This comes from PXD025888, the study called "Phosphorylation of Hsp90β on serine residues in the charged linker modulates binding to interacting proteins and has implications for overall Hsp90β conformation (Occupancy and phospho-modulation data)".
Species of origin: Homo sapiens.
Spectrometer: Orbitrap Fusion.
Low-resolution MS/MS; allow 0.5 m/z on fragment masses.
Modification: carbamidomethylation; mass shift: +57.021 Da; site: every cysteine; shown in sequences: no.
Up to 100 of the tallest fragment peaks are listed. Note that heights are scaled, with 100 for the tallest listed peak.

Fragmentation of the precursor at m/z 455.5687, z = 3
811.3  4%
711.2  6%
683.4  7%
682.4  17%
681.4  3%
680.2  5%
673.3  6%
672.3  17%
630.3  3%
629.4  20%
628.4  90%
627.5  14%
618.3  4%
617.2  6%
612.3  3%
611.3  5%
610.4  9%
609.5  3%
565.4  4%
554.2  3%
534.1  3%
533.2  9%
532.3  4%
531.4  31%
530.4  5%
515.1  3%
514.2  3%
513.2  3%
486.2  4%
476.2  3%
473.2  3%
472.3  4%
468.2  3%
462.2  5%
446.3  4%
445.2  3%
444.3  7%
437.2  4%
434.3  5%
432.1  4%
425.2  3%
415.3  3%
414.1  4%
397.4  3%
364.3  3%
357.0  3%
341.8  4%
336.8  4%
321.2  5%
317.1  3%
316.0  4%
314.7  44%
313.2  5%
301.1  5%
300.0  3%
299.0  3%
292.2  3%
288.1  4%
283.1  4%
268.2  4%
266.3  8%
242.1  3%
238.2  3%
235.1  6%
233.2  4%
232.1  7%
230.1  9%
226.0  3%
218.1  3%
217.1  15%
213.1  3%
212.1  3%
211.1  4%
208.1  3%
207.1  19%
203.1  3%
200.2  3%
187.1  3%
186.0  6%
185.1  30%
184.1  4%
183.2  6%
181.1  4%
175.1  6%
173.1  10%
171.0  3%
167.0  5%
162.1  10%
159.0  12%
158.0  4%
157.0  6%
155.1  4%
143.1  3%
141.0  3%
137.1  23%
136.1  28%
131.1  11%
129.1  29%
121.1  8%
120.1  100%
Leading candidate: FSAGGDSDPPLK(+8.01)R(+10.01)
Confidence: confident
Modified residues: a heavy SILAC label on K12 and a heavy SILAC label on R13
Molecular formula: C46[13C]12H91N11[15N]6O20
Precursor mass error: -0.6 ppm
Backbone bonds with an ion: 6 of 12
Taxon: Homo sapiens
Peak identities:
ion	m/z
immonium F	120.1
y1+	185.1
a2+	207.1
b2-H2O+	217.1
b2+	235.1
y4++	266.3
y5++	314.7
y2+	321.2
y3+	434.3
y4+	531.4
y4+ iso1	532.3
y5-H2O+	610.4
y5+	628.4
y5+ iso1	629.4